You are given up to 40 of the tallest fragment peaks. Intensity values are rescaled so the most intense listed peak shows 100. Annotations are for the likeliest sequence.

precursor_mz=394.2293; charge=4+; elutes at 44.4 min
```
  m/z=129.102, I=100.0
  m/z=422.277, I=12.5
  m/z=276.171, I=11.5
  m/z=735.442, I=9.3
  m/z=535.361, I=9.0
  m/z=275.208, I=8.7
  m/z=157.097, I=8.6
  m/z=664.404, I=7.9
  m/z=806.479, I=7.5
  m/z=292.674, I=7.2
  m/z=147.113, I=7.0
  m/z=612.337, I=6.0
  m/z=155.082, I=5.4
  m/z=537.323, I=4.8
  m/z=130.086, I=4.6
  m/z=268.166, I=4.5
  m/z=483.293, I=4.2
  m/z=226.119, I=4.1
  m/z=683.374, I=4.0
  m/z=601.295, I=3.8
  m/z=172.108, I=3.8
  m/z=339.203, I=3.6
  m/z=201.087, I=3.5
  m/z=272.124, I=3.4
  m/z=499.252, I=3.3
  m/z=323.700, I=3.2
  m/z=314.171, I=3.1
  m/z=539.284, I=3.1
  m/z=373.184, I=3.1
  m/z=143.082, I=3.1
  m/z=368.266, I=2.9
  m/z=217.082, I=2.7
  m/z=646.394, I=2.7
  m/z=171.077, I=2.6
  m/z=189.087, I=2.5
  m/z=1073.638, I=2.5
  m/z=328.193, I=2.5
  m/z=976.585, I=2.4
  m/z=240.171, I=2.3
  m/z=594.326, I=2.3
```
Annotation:
| m/z | ion |
|---|---|
| 147.11 | y1 |
| 275.21 | y2 |
| 422.28 | y3 |
| 535.36 | y4 |
| 664.40 | y5 |
| 735.44 | y6 |
| 806.48 | y7 |
| 976.59 | y9 |
| 1073.64 | y10 |
| 537.32 | y10^2+ |
| 157.10 | b2 |
| 130.09 | y1-NH3 |
| 646.39 | y5-H2O |
| 323.70 | y5-H2O^2+ |
| 129.10 | a2 |
| 143.08 | int(AA) |
| 155.08 | int(PG) |
| 189.09 | int(TD-CO) |
| 201.09 | int(AE) |
| 217.08 | int(TD) |
| 268.17 | int(PGI) |
| 272.12 | int(AAE) |
| 276.17 | int(FK) |
| 314.17 | int(AEI) |
| 339.20 | int(PGIA) |
| 539.28 | int(PGIAAE) |
Best hit: GVTDKPGIAAEIFKK
Reliability: very strong, 99%
Runners-up: none in contention
Theoretical neutral mass: 1572.8875 Da | Precursor mass error: +0.3 ppm | From protein: Aspartokinase (lysC, A0AA86AMN3) | Residues: 267-281 | Order taken from the database: G1-V2, T3-K5, G7-I8

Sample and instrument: Organisms in this study: Sulfurospirillum multivorans and Sulfurospirillum cavolei NBRC 109482. Conditions of this sample: material: cells; extract: crude extract, short SDS gel cleanup. The peptides come from proteins digested with trypsin. The peptide ions were fragmented by HCD; the mass spectrometer was Orbitrap Fusion.